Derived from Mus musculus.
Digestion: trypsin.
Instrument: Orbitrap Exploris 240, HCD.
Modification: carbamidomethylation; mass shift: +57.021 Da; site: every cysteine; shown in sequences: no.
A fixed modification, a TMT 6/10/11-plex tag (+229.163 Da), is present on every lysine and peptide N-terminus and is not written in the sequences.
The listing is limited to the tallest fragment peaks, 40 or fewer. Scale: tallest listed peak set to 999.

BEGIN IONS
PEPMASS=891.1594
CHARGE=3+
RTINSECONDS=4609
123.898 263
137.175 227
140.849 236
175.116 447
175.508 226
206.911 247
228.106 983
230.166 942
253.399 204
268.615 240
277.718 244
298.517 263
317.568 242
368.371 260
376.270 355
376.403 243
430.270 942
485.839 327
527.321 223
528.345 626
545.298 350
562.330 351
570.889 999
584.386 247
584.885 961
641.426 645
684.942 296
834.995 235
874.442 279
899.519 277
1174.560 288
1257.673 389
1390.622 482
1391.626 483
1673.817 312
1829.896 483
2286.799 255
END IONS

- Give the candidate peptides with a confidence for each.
  AIAKGVGIISEGNETVEDIAAR (confidence 99%)

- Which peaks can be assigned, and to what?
    584.885 b8++
  230.166 intact tag
  430.270 y4
  641.426 b9++
  528.345 b7++
  1391.626 y13 isotope
  1829.896 y18
  1390.622 y13
  175.116 y1
  545.298 y5
  1673.817 y16
  684.942 b10++
  1174.560 y11
  874.442 y8
  899.519 b14++
  834.995 b13++